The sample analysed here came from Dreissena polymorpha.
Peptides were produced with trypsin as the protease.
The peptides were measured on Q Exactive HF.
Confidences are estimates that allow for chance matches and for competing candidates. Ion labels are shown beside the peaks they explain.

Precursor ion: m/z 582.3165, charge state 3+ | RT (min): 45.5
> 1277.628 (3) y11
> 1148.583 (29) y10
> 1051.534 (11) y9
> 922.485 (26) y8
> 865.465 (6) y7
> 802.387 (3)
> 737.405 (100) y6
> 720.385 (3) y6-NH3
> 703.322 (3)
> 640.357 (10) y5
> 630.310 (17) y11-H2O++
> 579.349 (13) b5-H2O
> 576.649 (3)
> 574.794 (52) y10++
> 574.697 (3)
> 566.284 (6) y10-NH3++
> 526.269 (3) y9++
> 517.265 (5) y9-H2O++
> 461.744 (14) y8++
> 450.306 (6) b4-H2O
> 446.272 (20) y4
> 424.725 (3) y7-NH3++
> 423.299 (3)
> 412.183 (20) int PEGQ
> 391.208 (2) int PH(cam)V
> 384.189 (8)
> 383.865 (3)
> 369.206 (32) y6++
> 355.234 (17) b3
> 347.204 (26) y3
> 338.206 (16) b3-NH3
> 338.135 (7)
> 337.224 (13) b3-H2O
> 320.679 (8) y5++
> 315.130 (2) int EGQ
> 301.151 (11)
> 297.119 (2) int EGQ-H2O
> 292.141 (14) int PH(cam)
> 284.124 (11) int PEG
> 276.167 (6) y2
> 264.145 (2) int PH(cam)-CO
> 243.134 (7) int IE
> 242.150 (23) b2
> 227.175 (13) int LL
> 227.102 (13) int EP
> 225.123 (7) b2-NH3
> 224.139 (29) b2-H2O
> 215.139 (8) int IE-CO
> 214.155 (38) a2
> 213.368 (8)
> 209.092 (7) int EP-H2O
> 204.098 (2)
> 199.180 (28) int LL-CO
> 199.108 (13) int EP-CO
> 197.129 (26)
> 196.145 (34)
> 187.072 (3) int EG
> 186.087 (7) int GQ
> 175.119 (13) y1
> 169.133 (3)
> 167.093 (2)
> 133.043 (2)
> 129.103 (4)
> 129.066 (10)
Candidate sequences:
1. QLLIEPEGQPH(cam)VATR | highly likely, 90%
PTMs: carbamidomethylation on H11; Error: +0.5 ppm; Explained intensity: 84%; Precursor neutral mass: 1743.928 Da; Stretches of unproven order: Q1-L2